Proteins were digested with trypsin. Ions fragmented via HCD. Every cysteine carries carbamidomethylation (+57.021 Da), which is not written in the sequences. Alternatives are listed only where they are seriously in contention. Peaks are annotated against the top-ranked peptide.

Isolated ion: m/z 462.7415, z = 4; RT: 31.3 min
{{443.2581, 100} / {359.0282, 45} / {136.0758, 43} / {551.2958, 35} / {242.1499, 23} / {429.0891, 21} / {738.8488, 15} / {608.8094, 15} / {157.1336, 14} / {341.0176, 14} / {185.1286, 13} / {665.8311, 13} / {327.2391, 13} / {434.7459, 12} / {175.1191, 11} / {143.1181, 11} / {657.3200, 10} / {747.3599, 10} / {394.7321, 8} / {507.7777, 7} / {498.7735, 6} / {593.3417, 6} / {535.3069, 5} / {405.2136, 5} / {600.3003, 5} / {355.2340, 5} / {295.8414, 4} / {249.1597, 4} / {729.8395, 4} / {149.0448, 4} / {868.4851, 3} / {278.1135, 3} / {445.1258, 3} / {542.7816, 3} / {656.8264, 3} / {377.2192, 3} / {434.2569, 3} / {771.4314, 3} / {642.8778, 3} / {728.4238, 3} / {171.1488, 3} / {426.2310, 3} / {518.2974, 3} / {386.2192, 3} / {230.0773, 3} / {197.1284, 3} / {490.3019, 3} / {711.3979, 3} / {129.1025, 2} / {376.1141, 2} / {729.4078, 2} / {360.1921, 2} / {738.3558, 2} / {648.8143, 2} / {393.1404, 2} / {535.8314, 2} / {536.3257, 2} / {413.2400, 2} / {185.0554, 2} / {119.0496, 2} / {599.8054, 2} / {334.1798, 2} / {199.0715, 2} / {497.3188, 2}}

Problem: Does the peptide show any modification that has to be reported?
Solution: None to report.

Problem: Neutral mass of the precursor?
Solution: 1846.937 Da, the result of (m/z minus 1.00728) times 4.

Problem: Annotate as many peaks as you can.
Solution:
ion	m/z
y1 +R	175.1191
y4 +KTM	535.3069
y6²⁺ +PR	394.7321
y7²⁺ +P	443.2581
y7³⁺	295.8414
y8²⁺ +E	507.7777
y9²⁺ +S	551.2958
y10²⁺ +D	608.8094
y11²⁺ +N	665.8311
b2 +IA	185.1286
b3 +G	242.1499
b4 +L	355.2340
b5 +Y	518.2974
y6-NH3	771.4314
y6-NH3²⁺	386.2192
y7-NH3	868.4851
y7-H2O²⁺	434.2569
y7-NH3²⁺	434.7459
y8-H2O²⁺	498.7735
y9-NH3²⁺	542.7816
y10-H2O²⁺	599.8054
y10-NH3²⁺	600.3003
y11-H2O²⁺	656.8264
y12-H2O²⁺	738.3558
y12-NH3²⁺	738.8488
b12-NH3²⁺	648.8143
a2	157.1336
a4	327.2391
a5	490.3019
internal-ND	230.0773
internal-YN	278.1135
internal-YND	393.1404
internal-AGLY	405.2136
internal-PPRKTM	711.3979
imm. Y	136.0758

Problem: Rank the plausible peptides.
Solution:
  IAGLYNDSEPPRKTMR (confident, 99%)

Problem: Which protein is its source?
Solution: SAGA-associated factor 29 (SGF29, Q96ES7), residues 100 to 115.